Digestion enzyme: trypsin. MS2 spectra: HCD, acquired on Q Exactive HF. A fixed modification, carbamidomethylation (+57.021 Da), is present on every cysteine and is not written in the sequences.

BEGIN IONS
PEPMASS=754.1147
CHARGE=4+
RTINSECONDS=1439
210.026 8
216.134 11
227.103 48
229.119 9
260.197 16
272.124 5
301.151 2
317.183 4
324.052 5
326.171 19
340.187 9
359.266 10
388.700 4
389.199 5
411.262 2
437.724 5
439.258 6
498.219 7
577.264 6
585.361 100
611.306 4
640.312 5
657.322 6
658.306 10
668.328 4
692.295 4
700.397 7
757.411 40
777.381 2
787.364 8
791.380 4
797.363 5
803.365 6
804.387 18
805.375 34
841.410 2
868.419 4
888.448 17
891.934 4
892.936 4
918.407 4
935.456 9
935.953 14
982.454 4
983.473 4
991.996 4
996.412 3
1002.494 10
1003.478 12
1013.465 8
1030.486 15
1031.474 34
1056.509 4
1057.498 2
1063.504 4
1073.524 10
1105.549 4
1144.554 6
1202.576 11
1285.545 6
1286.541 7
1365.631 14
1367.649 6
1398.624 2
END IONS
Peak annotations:
ion	m/z
y5	585.361
internal PE	227.103
y7	757.411
b7	805.375
b9	1031.474
internal PEV	326.171
y8	888.448
y2	260.197
y12	1365.631
y17++ M+1	935.953
a9	1003.478
y11	1202.576
internal SK	216.134
y9	1002.494
y3	359.266
b6	658.306
y10	1073.524
y17++	935.456
internal PEI	340.187
b2	229.119
b7-H2O	787.364
b9-H2O	1013.465
y6	700.397
b10	1144.554
internal PEVL	439.258
y18++	991.996
y18-NH3++	983.473
y16++	891.934
y19++	1056.509
internal TSK	317.183
b19++	1063.504
internal DGK	301.151
a7	777.381
y15++	841.410
Leading candidate: LDGKN(deam)EFPEISTTSKYEANMGDPEVLK - fairly high
Modifications: deamidation on N5
Theoretical neutral mass: 3012.4274 Da
Intensity explained: 75%
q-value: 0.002